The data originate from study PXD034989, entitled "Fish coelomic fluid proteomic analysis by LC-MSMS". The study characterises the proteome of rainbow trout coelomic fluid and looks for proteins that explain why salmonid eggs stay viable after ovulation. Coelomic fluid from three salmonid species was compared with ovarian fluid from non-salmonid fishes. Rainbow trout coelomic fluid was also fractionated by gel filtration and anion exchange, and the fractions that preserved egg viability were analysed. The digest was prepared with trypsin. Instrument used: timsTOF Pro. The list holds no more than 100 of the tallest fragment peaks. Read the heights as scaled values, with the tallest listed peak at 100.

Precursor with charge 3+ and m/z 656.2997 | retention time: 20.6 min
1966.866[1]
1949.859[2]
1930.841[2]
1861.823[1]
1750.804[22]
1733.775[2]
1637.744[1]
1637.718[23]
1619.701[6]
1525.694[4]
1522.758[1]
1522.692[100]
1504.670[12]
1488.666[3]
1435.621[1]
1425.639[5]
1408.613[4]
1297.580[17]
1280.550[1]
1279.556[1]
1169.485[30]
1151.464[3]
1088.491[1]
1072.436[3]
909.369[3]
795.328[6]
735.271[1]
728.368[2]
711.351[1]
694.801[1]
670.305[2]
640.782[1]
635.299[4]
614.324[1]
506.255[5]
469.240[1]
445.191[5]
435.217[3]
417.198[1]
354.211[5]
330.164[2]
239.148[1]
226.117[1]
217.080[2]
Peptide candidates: {"SELDPQKPYNC[Carbamidomethyl]EASNSK": "secure"}
Formula: C81H127N23O32S; Calculated monoisotopic mass: 1965.8738 Da; Mass error: +1.8 ppm; Residues whose order the peaks leave open: S1-E2, N15-K17
Ion assignments: 217.080 -> b_2, 226.117 -> internal-PQ, 330.164 -> b_3, 354.211 -> internal-PQK, 417.198 -> a_4, 435.217 -> y_4, 445.191 -> b_4, 469.240 -> internal-DPQK, 506.255 -> y_5, 614.324 -> internal-PQKPY, 635.299 -> y_6, 640.782 -> y_11-17^2, 670.305 -> b_6, 728.368 -> internal-PQKPYN, 735.271 -> internal-PYNC[Carbamidomethyl]EA, 795.328 -> y_7, 909.369 -> y_8, 1072.436 -> y_9, 1151.464 -> y_10-18, 1169.485 -> y_10, 1279.556 -> y_11-18, 1280.550 -> y_11-17, 1297.580 -> y_11, 1408.613 -> y_12-17, 1425.639 -> y_12, 1504.670 -> y_13-18, 1522.692 -> y_13, 1619.701 -> b_14, 1637.718 -> y_14, 1750.804 -> y_15, 1861.823 -> y_16-18, 1966.866 -> precursor